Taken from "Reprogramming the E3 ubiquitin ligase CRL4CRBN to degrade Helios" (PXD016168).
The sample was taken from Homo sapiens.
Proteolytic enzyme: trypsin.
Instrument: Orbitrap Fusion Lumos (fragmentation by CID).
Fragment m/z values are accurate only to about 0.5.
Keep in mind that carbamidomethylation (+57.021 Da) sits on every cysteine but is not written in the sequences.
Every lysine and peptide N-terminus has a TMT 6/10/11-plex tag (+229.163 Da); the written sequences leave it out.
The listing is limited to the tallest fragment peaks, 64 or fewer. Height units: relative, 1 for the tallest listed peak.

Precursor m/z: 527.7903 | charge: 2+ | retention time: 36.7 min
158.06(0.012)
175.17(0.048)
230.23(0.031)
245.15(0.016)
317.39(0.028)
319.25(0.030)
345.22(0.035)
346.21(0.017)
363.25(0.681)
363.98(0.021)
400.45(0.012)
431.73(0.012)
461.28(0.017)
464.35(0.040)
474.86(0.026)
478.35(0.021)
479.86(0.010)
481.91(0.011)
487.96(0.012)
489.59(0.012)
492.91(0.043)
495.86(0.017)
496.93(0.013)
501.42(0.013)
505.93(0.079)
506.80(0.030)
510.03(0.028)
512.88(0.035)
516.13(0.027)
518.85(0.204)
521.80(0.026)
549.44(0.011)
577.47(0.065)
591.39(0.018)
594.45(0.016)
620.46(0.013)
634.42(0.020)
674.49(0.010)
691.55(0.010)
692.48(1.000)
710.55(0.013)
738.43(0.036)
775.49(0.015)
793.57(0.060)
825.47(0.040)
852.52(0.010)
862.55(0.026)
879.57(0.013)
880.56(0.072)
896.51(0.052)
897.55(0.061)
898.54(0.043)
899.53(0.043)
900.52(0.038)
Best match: SFIDTSR, probability 99%
Formula: C43[13C]4H76N11[15N]O15; Calculated monoisotopic mass: 1053.5658 Da; Precursor error: +0.3 ppm; Share of listed intensity explained: 70%; Backbone bonds with an ion: 6 of 6; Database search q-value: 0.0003; Precursor neutral mass: 1053.566 Da
Peaks accounted for:
175.17 → y1
317.39 → b1
345.22 → y3-H2O
363.25 → y3
464.35 → b2
478.35 → y4
518.85 → prec-H2O²⁺
577.47 → b3
692.48 → b4
738.43 → y6
793.57 → b5
862.55 → b6-H2O
880.56 → b6